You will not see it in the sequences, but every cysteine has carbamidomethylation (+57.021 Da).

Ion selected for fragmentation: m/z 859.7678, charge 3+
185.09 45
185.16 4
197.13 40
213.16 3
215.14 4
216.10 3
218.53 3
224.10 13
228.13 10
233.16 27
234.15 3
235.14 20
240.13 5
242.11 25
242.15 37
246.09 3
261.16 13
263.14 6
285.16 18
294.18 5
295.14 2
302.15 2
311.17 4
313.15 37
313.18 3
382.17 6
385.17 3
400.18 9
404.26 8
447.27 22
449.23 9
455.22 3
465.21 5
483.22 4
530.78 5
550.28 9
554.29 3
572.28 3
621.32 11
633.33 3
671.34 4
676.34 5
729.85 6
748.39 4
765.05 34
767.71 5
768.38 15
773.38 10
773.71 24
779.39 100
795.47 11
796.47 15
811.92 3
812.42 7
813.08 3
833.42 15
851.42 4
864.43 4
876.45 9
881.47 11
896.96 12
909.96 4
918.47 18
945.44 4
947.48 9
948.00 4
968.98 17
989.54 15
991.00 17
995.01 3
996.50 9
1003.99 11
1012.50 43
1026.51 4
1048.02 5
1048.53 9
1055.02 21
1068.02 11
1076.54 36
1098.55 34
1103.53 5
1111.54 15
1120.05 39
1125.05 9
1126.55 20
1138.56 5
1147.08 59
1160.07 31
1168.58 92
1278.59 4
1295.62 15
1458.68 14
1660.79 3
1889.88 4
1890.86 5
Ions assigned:
ion	m/z
internal-SGA	216.10
internal-PSG-H2O	224.10
internal-PSG	242.11
b3	242.15
internal-PSGA	313.15
internal-PSGAS	400.18
y3	447.27
y8²⁺	530.78
b7	554.29
y5	676.34
y21³⁺	779.39
y13²⁺	833.42
y15-NH3²⁺	909.96
y15²⁺	918.47
y7	947.48
y16²⁺	968.98
y17-NH3²⁺	1003.99
y17²⁺	1012.50
y18²⁺	1048.02
y18²⁺ isotope	1048.53
y19-NH3²⁺	1068.02
y19²⁺	1076.54
y20-NH3²⁺	1111.54
y20²⁺	1120.05
y21-NH3²⁺	1160.07
y21²⁺	1168.58
Proposed peptide: AAVPSGASTGIYEALELRDNDK[Carbamyl]TR (fair)
Neutral mass: 2576.282 Da

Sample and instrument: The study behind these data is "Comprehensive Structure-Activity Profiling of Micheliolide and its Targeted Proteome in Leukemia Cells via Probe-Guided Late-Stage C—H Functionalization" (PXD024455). Source species: Homo sapiens. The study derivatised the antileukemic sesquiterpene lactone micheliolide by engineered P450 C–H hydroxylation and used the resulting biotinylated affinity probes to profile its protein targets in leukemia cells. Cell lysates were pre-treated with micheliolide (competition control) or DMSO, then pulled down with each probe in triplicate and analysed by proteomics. Conditions of this sample: strain: M9-ENL1; material: cell lysate; extract: neutravidin pull-down with biotinylated micheliolide probe. The protein sample was treated with trypsin for digestion. Fragmentation was carried out by HCD, with Q Exactive Plus as the instrument.